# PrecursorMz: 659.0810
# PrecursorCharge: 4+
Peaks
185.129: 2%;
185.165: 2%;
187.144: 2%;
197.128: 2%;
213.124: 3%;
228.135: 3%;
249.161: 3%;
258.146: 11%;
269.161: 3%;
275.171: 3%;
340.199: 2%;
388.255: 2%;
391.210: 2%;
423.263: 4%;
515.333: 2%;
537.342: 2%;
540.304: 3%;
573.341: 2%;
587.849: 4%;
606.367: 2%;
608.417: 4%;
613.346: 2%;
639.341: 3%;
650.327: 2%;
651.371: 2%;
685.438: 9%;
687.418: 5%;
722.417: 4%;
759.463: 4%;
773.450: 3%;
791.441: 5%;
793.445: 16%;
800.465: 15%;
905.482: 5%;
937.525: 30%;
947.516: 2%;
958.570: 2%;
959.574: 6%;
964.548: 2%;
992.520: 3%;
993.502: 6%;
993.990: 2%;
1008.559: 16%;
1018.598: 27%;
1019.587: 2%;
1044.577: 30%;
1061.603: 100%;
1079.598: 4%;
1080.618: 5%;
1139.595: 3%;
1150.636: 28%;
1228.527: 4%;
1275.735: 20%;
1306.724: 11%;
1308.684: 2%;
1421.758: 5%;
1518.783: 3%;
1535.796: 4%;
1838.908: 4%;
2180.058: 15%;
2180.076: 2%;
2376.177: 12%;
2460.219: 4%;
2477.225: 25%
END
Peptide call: GVTPVH(+57.02)FDSTNDGVAAAHDAVNLLR (70%)
Precursor neutral mass: 2632.295 Da
Annotation: y4 at 515.33, y6 +AV at 685.44, y7 +D at 800.47, y8 +H at 937.53, y9 +A at 1008.56, y10 +A at 1079.60, y10²⁺ at 540.30, y11 +A at 1150.64, y13 +GV at 1306.72, y14 +D at 1421.76, y15 +N at 1535.80, y18 +DST at 1838.91, y20 +H(+57.02)F at 2180.06, y22 +PV at 2376.18, y23 +T at 2477.23, b3 +GVT at 258.15, y15-NH3 at 1518.78, y23-NH3 at 2460.22, int(PV) at 197.13, int(NL) at 228.14, int(PVH(+57.02)) at 391.21

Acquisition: The analysed material came from Enterobacter cloacae. Sample details: strain: ATCC 23355; material: cell lysate; extract: streptavidin enrichment of click-labelled proteins. Proteolytic enzyme: trypsin. These spectra were measured on Q Exactive Plus. Fragment m/z values are singly charged equivalents where a charge could be assigned, and as recorded otherwise.